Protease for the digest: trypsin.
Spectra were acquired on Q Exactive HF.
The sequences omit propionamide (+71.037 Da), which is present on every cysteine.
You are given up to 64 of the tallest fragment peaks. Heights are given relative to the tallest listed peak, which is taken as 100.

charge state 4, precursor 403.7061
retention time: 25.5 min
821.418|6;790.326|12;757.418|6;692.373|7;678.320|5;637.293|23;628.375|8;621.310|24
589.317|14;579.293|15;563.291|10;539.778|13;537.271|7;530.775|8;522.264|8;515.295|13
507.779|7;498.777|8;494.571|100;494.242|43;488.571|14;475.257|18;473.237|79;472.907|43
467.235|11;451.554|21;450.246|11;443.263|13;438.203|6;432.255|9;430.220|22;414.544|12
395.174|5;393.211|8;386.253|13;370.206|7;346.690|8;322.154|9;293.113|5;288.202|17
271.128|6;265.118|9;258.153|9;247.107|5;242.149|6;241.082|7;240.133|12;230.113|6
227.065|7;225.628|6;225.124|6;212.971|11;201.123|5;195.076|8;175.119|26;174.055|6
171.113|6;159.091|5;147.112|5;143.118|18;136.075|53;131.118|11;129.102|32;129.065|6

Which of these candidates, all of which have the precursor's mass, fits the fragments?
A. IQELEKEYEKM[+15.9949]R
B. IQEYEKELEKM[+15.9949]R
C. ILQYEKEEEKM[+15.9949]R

IQEYEKELEKM[+15.9949]R, labeled B. b and y ions with a match: 8 for A, 13 for B and 5 for C.

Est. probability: 99%
Peaks accounted for:
175.119  y1+ +R
322.154  y2+ +M[+15.9949]
450.246  y3+ +K
225.628  y3++
579.293  y4+ +E
692.373  y5+ +L
346.690  y5++
821.418  y6+ +E
475.257  y7++ +K
539.778  y8++ +E
621.310  y9++ +Y
414.544  y9+++
242.149  b2+ +IQ
258.153  y2-CH4SO+
386.253  y3-CH4SO+
515.295  y4-CH4SO+
628.375  y5-CH4SO+
757.418  y6-CH4SO+
443.263  y7-CH4SO++
507.779  y8-CH4SO++
530.775  y8-H2O++
589.317  y9-CH4SO++
225.124  b2-NH3+
136.075  imm Y